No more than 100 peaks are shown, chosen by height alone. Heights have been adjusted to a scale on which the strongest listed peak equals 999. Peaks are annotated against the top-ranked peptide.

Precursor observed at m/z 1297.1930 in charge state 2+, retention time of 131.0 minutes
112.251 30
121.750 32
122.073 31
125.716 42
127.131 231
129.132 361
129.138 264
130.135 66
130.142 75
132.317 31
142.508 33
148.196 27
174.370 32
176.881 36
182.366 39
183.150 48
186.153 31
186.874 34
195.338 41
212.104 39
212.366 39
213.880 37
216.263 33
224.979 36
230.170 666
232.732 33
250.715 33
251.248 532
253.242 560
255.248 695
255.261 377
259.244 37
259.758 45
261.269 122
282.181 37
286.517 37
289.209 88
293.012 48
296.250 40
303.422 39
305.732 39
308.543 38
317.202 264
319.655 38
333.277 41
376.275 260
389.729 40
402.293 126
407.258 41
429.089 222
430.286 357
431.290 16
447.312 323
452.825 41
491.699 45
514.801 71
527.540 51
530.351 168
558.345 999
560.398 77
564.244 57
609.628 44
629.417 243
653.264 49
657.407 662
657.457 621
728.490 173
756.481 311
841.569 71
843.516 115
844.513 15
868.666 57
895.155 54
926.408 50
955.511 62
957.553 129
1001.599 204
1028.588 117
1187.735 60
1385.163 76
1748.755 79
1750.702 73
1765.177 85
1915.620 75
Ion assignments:
* 376.275 = y1 +K[+229.1629]
* 447.312 = y2 +A
* 560.398 = y3 +L
* 657.457 = y4 +P
* 728.490 = y5 +A
* 841.569 = y6 +L
* 1001.599 = y7 +C[+57.0215]
* 317.202 = b1 +[+229.1629]-S
* 430.286 = b2 +L
* 558.345 = b3 +Q
* 657.407 = b4 +V
* 756.481 = b5 +V
* 843.516 = b6 +S
* 957.553 = b7 +N
* 1028.588 = b8 +A
* 289.209 = a1
* 402.293 = a2
* 530.351 = a3
* 629.417 = a4
* 282.181 = int(LAP)
* 230.170 = intact tag
* 127.131 = reporter
* 129.132 = reporter
* 129.138 = reporter
* 130.135 = reporter
* 130.142 = reporter
* 431.290 = b2 13C
* 844.513 = b6 13C
Proposed peptides:
* [+229.1629]-SLQVVSNASC[+57.0215]TTN[+0.9840]C[+57.0215]LAPLAK[+229.1629] [0.90]
Modifications: a TMT 6/10/11-plex tag on the N-terminus, carbamidomethylation on C10, deamidation on N13, carbamidomethylation on C14 and a TMT 6/10/11-plex tag on K20 | Elemental formula: C104[13C]8H191N27[15N]2O36S2 | Theoretical neutral mass: 2592.3657 Da | Mass error: +2.2 ppm | Matched intensity: 60% | Bond coverage: 15 of 19 | Source protein: Glyceraldehyde-3-phosphate dehydrogenase (A0A3Q2G876) | Position in protein: 141-160 | Protein's organism: Cyprinodon variegatus | Stretches of unproven order: S9-N13

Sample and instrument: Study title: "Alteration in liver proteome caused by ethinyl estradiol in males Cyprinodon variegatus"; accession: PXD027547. The sample material stems from Cyprinodon variegatus. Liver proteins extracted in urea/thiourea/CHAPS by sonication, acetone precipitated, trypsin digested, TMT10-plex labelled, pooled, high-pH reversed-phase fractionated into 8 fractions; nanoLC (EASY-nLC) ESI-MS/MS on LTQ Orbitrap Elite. The proteins were cleaved with trypsin. The peptides were measured on LTQ Orbitrap Elite.